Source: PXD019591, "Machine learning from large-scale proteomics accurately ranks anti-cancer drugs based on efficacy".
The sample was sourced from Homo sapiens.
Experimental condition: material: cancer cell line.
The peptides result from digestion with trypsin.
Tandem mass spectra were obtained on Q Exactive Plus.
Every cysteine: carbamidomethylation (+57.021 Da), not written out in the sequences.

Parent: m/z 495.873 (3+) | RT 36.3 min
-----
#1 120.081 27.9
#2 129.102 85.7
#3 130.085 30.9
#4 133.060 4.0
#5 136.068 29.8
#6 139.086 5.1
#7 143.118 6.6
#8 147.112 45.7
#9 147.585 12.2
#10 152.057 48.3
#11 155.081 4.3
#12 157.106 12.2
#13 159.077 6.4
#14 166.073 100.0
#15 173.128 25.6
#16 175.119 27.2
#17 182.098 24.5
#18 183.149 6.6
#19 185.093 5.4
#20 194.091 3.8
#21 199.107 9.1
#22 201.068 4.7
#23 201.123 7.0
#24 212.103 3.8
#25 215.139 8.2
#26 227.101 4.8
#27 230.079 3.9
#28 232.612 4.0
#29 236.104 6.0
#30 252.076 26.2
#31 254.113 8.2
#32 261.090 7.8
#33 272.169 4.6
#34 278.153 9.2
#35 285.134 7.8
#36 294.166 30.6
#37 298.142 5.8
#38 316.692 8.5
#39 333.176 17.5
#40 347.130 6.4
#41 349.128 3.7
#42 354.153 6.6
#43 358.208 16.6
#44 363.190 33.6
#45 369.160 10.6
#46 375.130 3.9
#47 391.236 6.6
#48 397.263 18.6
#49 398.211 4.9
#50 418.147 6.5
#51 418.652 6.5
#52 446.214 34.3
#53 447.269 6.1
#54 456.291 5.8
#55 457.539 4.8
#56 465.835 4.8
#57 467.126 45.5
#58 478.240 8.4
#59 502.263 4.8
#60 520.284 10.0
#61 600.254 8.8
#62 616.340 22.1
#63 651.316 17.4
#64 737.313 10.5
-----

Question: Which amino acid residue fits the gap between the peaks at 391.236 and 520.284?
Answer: Difference 129.048, in line with glutamate (E) (residue mass 129.043).

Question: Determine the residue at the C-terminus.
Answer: Lysine (K)

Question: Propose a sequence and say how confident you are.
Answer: RHS(+79.97)MENMELMK
Match confidence: 99%
Alternatives: nothing close

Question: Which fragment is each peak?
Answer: 129.102 (y1-H2O), 130.085 (y1-NH3), 147.112 (y1), 147.585 (b2^2+), 182.098 (b3-H3PO4^2+), 278.153 (y2), 294.166 (b2), 363.190 (b3-H3PO4), 369.160 (b6-H3PO4^2+), 375.130 (MEN internal), 391.236 (y3), 418.147 (b6^2+), 418.652 (b6^2+ 13C), 502.263 (y4-H2O), 520.284 (y4), 651.316 (y5), 737.313 (b6-H3PO4)